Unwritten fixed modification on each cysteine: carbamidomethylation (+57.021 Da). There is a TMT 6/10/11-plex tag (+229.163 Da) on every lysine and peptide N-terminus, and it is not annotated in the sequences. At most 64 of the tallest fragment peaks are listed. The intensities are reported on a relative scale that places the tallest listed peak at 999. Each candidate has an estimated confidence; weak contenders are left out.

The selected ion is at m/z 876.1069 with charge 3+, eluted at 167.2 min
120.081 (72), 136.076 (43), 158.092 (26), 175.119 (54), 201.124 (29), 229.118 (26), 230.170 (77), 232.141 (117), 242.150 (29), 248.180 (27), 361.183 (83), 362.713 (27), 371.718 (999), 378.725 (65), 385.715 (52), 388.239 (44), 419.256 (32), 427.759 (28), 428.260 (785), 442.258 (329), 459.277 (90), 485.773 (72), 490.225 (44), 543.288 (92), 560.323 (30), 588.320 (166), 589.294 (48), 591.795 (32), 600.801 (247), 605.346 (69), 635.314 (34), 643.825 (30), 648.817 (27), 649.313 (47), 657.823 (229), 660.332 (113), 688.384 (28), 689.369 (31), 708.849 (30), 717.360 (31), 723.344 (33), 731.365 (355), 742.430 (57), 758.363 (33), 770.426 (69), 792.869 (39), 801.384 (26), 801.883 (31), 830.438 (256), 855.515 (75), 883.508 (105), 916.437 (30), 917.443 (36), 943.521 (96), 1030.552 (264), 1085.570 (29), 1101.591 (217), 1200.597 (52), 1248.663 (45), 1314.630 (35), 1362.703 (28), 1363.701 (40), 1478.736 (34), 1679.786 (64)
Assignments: 120.081 -> immonium F, 158.092 -> y1-NH3+, 175.119 -> y1+, 230.170 -> intact tag, 232.141 -> y2+, 242.150 -> internal-VAA, 361.183 -> y3+, 388.239 -> b2+, 459.277 -> b3+, 490.225 -> y4+, 560.323 -> a4+, 588.320 -> b4+, 589.294 -> y5+, 660.332 -> y6+, 723.344 -> y20+++, 731.365 -> y7+, 770.426 -> b6-CH4SO+, 830.438 -> y8+, 883.508 -> b7-CH4SO+, 943.521 -> y9+, 1030.552 -> y10+, 1085.570 -> b9-CH4SO+, 1101.591 -> y11+, 1200.597 -> b10-CH4SO+, 1248.663 -> y12+, 1314.630 -> b11-CH4SO+, 1362.703 -> y13+, 1363.701 -> y13+ 13C, 1679.786 -> y16+
Candidate sequences:
  SAAEM[Oxidation]VLSDDNFASIVAAVEEGR (90%)
Molecular formula: C108[13C]4H181N28[15N]O41S
Calculated mass: 2625.2795 Da
Error: +7.4 ppm
Backbone bonds with an ion: 17 of 22
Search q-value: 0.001
Organism: Homo sapiens
Measured neutral mass: 2625.299 Da

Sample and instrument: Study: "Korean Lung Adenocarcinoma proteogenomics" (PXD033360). Organism of origin: Homo sapiens. Experimental condition: material: lung tissue; clinical group: never-smoker lung adenocarcinoma without EGFR or ALK alteration; extract: tryptic peptides, high-pH reversed-phase fraction, global proteome; fraction: 3. Enzyme: trypsin. Instrument: Q Exactive, HCD.